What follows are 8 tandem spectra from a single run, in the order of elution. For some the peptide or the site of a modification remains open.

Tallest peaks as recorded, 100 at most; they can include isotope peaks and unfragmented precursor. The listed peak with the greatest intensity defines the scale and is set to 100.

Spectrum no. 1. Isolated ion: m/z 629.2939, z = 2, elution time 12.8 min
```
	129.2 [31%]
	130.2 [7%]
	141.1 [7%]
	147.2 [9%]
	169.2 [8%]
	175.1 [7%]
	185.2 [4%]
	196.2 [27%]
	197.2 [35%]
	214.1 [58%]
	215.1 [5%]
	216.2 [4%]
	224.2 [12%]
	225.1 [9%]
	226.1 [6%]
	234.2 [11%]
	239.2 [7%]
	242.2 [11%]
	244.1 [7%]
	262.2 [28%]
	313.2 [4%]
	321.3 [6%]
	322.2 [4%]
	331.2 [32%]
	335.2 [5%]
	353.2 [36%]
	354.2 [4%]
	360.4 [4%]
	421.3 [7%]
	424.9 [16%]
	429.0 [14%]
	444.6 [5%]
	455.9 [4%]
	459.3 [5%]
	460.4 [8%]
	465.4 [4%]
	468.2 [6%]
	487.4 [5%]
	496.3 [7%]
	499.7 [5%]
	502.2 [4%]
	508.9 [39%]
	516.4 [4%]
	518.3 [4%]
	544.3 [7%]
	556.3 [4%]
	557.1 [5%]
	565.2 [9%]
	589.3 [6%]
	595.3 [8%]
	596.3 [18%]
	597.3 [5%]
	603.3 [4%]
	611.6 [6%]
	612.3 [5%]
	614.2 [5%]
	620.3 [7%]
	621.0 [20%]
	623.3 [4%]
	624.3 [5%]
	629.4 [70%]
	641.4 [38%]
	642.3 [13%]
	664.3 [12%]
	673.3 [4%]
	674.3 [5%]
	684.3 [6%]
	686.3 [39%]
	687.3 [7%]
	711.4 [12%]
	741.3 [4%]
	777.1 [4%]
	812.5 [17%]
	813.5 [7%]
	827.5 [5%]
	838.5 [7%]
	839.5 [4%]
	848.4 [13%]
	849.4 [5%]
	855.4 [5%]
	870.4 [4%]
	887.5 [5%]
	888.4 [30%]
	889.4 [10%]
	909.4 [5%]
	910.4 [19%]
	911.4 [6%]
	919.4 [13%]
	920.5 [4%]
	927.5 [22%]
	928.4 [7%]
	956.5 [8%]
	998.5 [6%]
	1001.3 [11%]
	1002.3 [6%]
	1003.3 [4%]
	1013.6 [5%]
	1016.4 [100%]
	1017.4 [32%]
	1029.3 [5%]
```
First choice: QLPAHDQDPSK + a sodium ion in place of a proton (+21.982 Da) (site open) (90%)
Protein: Testin (TES, Q9UGI8)
Peak assignments:
147.2  y1 +K
234.2  y2 +S
331.2  y3 +P
468.2  y4 +D(na)
596.3  y5 +Q
711.4  y6 +D
848.4  y7 +H
424.9  y7²⁺
919.4  y8 +A
1016.4  y9 +P
508.9  y9²⁺
242.2  b2 +QL
927.5  b8
129.2  y1-H2O
998.5  y9-H2O
224.2  b2-H2O
321.3  b3-H2O
909.4  b8-H2O
910.4  b8-NH3
214.1  a2
597.3  y5+i
849.4  y7+i
911.4  b8-NH3+i
920.5  y8+i
928.4  b8+i
1017.4  y9+i

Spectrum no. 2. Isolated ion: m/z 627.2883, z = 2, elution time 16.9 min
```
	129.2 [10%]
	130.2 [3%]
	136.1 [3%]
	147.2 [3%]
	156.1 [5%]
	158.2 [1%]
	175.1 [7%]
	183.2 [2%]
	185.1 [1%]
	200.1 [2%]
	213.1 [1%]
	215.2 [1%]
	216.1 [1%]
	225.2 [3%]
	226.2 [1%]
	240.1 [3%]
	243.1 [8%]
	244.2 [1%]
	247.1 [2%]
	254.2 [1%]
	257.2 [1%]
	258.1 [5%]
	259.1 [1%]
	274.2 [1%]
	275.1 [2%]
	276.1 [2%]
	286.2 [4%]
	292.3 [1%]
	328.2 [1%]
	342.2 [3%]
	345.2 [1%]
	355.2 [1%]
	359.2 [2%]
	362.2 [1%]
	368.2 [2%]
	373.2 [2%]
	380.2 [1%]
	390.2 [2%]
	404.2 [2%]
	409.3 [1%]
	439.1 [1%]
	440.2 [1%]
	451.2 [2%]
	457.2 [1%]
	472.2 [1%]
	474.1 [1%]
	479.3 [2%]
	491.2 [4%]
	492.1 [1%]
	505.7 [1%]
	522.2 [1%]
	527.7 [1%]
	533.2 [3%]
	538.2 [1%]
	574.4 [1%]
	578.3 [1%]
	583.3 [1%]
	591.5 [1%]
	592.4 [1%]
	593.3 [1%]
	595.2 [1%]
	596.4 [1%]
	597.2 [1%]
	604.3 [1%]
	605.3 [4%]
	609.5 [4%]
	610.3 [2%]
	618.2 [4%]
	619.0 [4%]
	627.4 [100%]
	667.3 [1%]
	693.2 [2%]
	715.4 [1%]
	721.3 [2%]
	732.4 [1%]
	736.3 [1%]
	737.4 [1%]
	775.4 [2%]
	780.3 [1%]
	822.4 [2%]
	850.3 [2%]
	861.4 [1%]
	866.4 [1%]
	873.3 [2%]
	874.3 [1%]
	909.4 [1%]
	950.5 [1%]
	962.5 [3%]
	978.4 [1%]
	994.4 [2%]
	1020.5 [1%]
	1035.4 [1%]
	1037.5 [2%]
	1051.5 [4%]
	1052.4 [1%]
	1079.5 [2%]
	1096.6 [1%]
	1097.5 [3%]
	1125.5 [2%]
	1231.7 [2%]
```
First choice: AQQELEEQTR with a sodium ion in place of a proton (+21.982 Da); the site is not settled (90%)
Protein: Moesin (MSN, P26038)
Peak assignments:
175.1  y1 +R
276.1  y2 +T
404.2  y3 +Q
533.2  y4 +E
775.4  y6 +LE
200.1  b2 +AQ
328.2  b3 +Q
479.3  b4 +E(na)
721.3  b6 +LE
850.3  b7 +E
978.4  b8 +Q
1079.5  b9 +T
183.2  b2-NH3
451.2  a4
618.2  precursor-H2O²⁺

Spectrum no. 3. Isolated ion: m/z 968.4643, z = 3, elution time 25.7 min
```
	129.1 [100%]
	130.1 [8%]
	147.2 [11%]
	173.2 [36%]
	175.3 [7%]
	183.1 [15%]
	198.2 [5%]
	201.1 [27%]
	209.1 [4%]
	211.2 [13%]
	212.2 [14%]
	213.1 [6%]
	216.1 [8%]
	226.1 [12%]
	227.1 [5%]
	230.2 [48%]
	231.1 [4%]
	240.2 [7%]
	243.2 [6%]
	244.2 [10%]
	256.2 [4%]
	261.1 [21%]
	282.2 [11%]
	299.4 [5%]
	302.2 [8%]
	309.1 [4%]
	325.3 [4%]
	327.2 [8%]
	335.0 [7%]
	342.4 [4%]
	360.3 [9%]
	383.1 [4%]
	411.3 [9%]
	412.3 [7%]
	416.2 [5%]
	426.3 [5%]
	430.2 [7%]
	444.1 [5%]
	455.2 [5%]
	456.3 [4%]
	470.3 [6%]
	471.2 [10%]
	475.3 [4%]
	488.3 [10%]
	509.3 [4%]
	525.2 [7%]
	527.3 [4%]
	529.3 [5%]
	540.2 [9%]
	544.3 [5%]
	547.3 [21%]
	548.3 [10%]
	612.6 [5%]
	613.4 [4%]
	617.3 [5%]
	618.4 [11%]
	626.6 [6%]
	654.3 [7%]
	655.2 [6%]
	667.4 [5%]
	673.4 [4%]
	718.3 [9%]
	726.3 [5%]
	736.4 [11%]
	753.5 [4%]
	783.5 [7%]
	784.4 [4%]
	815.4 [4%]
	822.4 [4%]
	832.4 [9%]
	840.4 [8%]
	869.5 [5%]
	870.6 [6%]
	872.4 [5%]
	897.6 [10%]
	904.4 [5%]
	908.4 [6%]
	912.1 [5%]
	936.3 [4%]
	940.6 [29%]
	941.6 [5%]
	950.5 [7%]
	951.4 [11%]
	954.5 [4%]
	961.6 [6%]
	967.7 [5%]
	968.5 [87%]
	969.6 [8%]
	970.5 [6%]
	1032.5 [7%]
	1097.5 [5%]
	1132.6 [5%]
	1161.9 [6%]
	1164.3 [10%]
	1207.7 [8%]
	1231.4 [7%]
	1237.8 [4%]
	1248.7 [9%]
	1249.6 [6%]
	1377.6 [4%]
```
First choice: SLTKPLAENEEGEKQ(deam)SEAENTEQVNK (80%) / SLTKPLAENEEGEKQSEAENTEQVNK at M+1 (10%)
The 1 Da shift has two readings: isotope or deamidation.
Protein: Protein FAM114A2 (FAM114A2, Q9NRY5)
Peak assignments under the best match:
147.2  y1 +K
261.1  y2 +N
360.3  y3 +V
488.3  y4 +Q
617.3  y5 +E
718.3  y6 +T
832.4  y7 +N
961.6  y8 +E
1248.7  y11 +SEA
1377.6  y12 +Q(deam)
753.5  y13²⁺ +K
1132.6  y20²⁺
1237.8  y22²⁺ +PL
201.1  b2 +SL
302.2  b3 +T
430.2  b4 +K
527.3  b5 +P
840.4  b8 +LAE
954.5  b9 +N
129.1  y1-H2O
244.2  y2-NH3
470.3  y4-H2O
471.2  y4-NH3
815.4  y7-NH3
183.1  b2-H2O
509.3  b5-H2O
173.2  a2
1249.6  y11+i

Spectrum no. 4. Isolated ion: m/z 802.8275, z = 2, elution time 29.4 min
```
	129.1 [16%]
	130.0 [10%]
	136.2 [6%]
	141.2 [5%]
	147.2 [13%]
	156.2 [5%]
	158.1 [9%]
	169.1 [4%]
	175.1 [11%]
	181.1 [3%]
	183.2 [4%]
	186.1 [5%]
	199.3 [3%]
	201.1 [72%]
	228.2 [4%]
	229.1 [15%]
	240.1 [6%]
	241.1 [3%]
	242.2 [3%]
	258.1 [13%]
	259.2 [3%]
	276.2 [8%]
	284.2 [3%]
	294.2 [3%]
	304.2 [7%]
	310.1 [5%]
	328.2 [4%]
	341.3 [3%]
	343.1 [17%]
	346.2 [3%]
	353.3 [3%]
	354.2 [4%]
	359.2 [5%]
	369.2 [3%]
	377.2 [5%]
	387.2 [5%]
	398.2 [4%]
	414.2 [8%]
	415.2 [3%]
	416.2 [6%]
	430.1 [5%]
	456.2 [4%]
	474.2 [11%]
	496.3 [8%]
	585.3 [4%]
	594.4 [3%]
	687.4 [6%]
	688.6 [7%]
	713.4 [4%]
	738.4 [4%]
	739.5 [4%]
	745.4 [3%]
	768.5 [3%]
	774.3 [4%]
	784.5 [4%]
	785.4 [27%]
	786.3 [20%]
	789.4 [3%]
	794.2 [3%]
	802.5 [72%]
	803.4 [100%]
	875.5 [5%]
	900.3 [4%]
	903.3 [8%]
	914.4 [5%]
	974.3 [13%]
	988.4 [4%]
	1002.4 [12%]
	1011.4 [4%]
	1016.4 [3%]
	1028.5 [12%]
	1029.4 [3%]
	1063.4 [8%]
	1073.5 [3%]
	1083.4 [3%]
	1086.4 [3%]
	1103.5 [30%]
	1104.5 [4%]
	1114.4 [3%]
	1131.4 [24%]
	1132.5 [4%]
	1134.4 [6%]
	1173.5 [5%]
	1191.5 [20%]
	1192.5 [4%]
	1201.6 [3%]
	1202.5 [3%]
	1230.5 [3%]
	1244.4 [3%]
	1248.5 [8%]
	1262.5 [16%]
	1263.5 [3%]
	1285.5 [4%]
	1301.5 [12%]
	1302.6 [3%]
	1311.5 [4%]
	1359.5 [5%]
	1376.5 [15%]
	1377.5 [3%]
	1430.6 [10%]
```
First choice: DINAYNC(cam)EEPTEK and a sodium ion in place of a proton (+21.982 Da), position not fixed by the fragments (90%)
Protein: Peroxiredoxin-6 (PRDX6, P30041)
Peak assignments:
147.2  y1 +K
276.2  y2 +E
377.2  y3 +T
474.2  y4 +P
914.4  y7 +C(cam)EE(na)
1028.5  y8 +N
1191.5  y9 +Y
1262.5  y10 +A
1376.5  y11 +N
745.4  y12²⁺ +I
229.1  b2 +DI
343.1  b3 +N
414.2  b4 +A
1131.4  b9
129.1  y1-H2O
258.1  y2-H2O
359.2  y3-H2O
456.2  y4-H2O
1011.4  y8-NH3
1173.5  y9-H2O
1244.4  y10-H2O
1359.5  y11-NH3
1114.4  b9-NH3
1311.5  b11-H2O
201.1  a2
1301.5  a11
136.2  imm(Y)
415.2  b4+i
1029.4  y8+i
1132.5  b9+i
1192.5  y9+i
1263.5  y10+i
1377.5  y11+i

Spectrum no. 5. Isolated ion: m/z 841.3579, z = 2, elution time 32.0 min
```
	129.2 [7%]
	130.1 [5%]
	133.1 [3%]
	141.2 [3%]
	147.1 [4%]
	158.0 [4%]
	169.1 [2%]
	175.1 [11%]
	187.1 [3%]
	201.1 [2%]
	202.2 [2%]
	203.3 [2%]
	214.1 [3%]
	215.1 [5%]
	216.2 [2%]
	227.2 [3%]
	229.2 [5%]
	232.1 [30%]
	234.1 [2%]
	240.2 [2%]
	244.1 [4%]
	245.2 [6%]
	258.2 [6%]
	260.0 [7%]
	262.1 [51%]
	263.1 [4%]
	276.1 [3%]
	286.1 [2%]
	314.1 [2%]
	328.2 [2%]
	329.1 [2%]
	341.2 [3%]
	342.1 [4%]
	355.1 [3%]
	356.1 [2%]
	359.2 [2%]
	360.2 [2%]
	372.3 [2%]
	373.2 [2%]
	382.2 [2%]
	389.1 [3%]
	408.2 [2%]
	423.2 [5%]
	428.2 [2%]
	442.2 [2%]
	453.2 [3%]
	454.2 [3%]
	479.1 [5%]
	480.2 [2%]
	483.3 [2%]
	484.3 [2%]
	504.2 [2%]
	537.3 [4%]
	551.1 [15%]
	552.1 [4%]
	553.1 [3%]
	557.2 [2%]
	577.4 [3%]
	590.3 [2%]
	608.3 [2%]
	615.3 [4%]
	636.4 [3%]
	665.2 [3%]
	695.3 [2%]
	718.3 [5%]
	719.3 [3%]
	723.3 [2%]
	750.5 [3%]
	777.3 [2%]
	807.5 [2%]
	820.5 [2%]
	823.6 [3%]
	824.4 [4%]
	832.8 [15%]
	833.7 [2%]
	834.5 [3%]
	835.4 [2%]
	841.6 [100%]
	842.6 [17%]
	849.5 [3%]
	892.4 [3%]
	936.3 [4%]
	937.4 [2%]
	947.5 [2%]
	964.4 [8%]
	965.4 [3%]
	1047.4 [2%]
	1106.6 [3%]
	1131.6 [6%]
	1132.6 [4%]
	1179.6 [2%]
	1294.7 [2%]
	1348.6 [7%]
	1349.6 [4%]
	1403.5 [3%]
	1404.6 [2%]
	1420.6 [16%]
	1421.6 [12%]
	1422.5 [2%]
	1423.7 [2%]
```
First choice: GGGGGQDNGLEGLGNDSR plus a sodium ion in place of a proton (+21.982 Da), site not determined (40%)
Peak assignments:
175.1  y1 +R
262.1  y2 +S
718.3  y7
1131.6  y11
229.2  b4
286.1  b5 +G
551.1  b7 +QD(na)
665.2  b8 +N
964.4  b11 +GLE
1420.6  b16
158.0  y1-NH3
244.1  y2-H2O
245.2  y2-NH3
359.2  y3-H2O
360.2  y3-NH3
1403.5  b16-NH3
201.1  a4
258.2  a5
832.8  precursor-H2O²⁺
552.1  b7+i
719.3  y7+i
965.4  b11+i
1132.6  y11+i
1404.6  b16-NH3+i
1421.6  b16+i

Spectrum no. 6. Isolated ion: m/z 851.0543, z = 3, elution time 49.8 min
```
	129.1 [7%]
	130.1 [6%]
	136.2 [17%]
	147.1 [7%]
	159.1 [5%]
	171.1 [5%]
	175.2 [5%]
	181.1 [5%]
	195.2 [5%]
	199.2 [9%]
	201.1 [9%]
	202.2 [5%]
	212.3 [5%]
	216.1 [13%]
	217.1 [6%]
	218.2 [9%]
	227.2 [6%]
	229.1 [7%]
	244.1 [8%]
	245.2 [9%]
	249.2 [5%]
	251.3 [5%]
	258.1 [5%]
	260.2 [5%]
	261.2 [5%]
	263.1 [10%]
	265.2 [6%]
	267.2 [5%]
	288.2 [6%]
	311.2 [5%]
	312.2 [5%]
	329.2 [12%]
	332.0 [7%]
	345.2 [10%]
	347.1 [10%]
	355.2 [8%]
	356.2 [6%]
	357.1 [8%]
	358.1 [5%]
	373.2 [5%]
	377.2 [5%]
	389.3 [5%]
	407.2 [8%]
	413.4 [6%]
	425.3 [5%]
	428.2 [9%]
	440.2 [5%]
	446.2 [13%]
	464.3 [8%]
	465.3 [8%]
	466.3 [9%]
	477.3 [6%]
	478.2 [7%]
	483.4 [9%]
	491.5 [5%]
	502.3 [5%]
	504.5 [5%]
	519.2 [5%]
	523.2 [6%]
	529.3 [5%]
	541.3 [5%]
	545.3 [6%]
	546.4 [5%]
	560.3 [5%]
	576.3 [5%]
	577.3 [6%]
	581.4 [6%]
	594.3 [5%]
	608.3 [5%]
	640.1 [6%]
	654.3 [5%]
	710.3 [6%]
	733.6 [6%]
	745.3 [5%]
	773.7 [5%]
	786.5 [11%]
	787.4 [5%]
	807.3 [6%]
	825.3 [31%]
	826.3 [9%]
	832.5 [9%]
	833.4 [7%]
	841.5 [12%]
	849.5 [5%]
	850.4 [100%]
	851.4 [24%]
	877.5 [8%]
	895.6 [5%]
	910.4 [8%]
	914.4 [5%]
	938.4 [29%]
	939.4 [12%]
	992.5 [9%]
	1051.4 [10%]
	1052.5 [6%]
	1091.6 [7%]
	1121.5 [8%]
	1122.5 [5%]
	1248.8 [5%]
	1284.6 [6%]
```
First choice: HEQADEDLLSQYEN(deam)GSSTVVEAK at M+1 (90%)
Share of listed intensity explained: 32%
Protein: DNA topoisomerase 2-binding protein 1 (TOPBP1, Q92547)
Stretches of unproven order: H1-E2, Q3-A4, D5-E6, S10-Q11, G15-T18
Peak assignments:
147.1  y1 +K
218.2  y2 +A
347.1  y3 +E
446.2  y4 +V
545.3  y5 +V
877.5  y9
992.5  y10 +N(deam)
1121.5  y11 +E
1284.6  y12 +Y
267.2  b2 +HE
466.3  b4 +QA
710.3  b6 +DE
825.3  b7 +D
413.4  b7²⁺
938.4  b8 +L
1051.4  b9 +L
129.1  y1-H2O
201.1  y2-NH3
329.2  y3-H2O
428.2  y4-H2O
910.4  a8
136.2  imm(Y)
826.3  b7+i
939.4  b8+i
1052.5  b9+i
1122.5  y11+i

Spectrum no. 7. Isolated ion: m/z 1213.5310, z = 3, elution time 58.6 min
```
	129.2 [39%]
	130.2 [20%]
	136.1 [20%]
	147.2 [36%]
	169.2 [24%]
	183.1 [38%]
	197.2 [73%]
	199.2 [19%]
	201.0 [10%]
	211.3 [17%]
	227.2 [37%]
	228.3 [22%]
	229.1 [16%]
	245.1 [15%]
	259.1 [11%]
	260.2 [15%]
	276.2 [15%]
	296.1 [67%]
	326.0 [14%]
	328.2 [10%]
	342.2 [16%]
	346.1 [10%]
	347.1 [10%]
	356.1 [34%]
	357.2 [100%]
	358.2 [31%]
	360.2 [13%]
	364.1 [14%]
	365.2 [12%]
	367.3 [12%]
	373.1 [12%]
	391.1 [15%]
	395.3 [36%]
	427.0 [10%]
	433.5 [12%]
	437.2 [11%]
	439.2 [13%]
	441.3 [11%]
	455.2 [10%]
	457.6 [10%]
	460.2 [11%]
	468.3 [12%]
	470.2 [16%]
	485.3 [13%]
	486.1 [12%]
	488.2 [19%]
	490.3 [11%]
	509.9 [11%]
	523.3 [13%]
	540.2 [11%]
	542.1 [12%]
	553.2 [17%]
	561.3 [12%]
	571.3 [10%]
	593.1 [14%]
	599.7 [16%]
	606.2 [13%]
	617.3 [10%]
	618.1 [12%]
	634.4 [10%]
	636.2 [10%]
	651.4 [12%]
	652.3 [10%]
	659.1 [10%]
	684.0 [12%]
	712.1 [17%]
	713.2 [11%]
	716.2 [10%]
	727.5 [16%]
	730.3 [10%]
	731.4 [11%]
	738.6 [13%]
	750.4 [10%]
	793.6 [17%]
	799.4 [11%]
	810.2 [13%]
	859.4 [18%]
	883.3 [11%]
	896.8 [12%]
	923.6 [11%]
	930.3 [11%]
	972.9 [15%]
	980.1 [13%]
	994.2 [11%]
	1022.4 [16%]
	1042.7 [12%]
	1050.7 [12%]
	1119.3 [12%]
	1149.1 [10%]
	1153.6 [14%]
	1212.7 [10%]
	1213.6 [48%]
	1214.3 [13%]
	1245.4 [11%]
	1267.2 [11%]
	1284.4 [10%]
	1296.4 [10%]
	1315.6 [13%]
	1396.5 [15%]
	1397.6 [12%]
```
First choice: VPVVKEDDEPEEEDEEEMGHAETYAEYMPIK at M+1 (90%)
Share of listed intensity explained: 31%
Protein: Protein strawberry notch homolog 1 (SBNO1, A3KN83)
Stretches of unproven order: V1-P2, E6-E12, E13-H20, A21-E26
Peak assignments:
147.2  y1 +K
260.2  y2 +I
357.2  y3 +P
488.2  y4 +M
651.4  y5 +Y
1315.6  y11
197.2  b2 +VP
296.1  b3 +V
395.3  b4 +V
523.3  b5 +K
684.0  b12²⁺
129.2  y1-H2O
750.4  b7-NH3
169.2  a2
634.4  b6-H2O or y5-NH3
136.1  imm(Y)
358.2  y3+i

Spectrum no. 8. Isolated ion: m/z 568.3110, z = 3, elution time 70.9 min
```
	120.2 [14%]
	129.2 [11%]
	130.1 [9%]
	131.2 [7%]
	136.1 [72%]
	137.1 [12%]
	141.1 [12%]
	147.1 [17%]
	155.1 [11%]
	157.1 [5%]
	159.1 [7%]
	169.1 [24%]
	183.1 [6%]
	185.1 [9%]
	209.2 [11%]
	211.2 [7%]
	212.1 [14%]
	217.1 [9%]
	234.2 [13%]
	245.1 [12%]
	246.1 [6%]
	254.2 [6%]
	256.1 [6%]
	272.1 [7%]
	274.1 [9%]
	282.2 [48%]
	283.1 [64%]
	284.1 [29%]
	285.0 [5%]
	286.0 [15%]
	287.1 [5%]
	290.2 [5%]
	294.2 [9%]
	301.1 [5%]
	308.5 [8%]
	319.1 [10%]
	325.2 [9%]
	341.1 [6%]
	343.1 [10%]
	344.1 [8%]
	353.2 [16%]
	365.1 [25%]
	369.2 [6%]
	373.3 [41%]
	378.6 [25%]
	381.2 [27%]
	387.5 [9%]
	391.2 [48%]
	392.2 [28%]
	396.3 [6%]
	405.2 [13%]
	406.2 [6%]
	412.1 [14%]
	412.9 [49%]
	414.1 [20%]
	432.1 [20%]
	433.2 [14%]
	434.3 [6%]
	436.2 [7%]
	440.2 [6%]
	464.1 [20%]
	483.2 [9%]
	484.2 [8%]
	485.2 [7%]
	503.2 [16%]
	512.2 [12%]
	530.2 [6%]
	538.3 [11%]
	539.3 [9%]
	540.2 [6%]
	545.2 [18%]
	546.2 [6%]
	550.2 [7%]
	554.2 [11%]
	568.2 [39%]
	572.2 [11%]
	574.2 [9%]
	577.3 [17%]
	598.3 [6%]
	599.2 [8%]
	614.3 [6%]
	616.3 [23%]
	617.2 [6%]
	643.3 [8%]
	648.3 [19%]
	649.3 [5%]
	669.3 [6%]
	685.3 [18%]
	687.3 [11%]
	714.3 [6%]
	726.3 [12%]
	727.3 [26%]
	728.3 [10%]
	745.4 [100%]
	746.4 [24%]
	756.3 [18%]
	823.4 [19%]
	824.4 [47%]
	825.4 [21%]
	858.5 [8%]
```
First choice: IC(cam)SALAASALPALVMSK (99%)
Share of listed intensity explained: 28%
Protein: Large ribosomal subunit protein uL4 (RPL4, P36578)
Stretches of unproven order: I1-C2, S3-A4, S8-A9
Peak assignments:
147.1  y1 +K
234.2  y2 +S
365.1  y3 +M
183.1  y3²⁺
464.1  y4 +V
577.3  y5 +L
648.3  y6 +A
745.4  y7 +P
373.3  y7²⁺
858.5  y8 +L
274.1  b2 +IC(cam)
432.1  b4 +SA
545.2  b5 +L
616.3  b6 +A
687.3  b7 +A
256.1  b2-H2O
343.1  b3-H2O
598.3  b6-H2O
669.3  b7-H2O
756.3  b8-H2O
546.2  b5+i
617.2  b6+i
649.3  y6+i
746.4  y7+i

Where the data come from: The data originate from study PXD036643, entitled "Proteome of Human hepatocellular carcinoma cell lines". In terms of species, the sample is from Homo sapiens. The sample: run type: fraction series; strain: HCCLM3; material: cultured cells; health: hepatocellular carcinoma; medium: DMEM with 10% fetal bovine serum; extract: whole-cell lysate tryptic peptides, high-pH reversed-phase fractionated; fraction: 1. enzyme=trypsin. Fragmentation was carried out by HCD, with Q Exactive HF as the instrument. Fragment m/z values are accurate only to about 0.5.